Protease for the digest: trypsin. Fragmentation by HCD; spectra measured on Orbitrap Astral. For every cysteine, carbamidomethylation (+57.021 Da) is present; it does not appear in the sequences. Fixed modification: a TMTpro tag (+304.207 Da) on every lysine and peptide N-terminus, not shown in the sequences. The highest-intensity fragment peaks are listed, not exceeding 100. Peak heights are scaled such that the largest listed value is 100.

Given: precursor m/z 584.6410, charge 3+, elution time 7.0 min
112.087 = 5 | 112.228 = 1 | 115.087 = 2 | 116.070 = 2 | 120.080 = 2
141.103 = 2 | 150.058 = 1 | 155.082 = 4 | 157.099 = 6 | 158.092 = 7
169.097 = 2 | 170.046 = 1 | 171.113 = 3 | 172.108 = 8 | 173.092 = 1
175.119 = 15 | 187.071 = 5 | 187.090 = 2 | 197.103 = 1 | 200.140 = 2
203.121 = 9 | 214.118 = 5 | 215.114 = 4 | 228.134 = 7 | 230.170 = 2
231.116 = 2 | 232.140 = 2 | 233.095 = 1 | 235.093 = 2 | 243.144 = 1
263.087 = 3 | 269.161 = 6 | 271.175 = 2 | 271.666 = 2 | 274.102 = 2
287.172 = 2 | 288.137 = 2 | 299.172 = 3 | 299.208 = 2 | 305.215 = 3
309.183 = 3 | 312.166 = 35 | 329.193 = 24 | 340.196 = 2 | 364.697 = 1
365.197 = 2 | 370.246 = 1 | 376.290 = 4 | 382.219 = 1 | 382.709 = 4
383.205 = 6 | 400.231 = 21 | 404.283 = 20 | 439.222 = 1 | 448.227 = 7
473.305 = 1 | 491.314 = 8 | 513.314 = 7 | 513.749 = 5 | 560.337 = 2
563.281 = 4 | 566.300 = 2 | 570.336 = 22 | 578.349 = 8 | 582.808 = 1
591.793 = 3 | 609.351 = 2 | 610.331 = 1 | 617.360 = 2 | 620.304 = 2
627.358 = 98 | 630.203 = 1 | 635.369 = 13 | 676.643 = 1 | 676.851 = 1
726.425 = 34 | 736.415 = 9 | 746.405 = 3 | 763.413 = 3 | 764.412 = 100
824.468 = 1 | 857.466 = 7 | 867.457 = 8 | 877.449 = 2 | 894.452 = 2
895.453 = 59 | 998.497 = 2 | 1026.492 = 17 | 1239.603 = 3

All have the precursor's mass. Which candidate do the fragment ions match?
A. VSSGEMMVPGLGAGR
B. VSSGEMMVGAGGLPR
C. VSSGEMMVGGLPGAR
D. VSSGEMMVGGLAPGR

Answer: D (VSSGEMMVGGLAPGR). Compare the matched b and y ions: 12 for A, 12 for B, 15 for C and 17 for D.

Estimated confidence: very high, 99%
Assigned peaks:
  112.087 Imm-R-17
  141.103 internal AP-28
  155.082 internal PG
  157.099 internal VG
  158.092 y1-17
  169.097 internal AP
  171.113 internal GL
  175.119 y1
  187.071 internal GE
  203.121 internal MV-28
  214.118 internal VGG
  215.114 y2-17
  228.134 internal GGL
  231.116 internal MV
  232.140 y2
  235.093 internal MM-28
  263.087 internal MM
  274.102 internal SGE
  288.137 internal MVG
  299.172 internal GGLA
  305.215 tag ion
  312.166 y3-17
  329.193 y3
  376.290 a1
  382.219 y4-18
  383.205 y4-17
  400.231 y4
  404.283 b1
  473.305 b2-18
  491.314 b2
  513.314 y5
  560.337 b3-18
  570.336 y6
  578.349 b3
  610.331 y7-17
  617.360 b4-18
  627.358 y7
  635.369 b4
  726.425 y8
  736.415 a5
  746.405 b5-18
  764.412 b5
  857.466 y9
  867.457 a6
  877.449 b6-18
  895.453 b6
  998.497 a7
  1026.492 b7
  1239.603 b10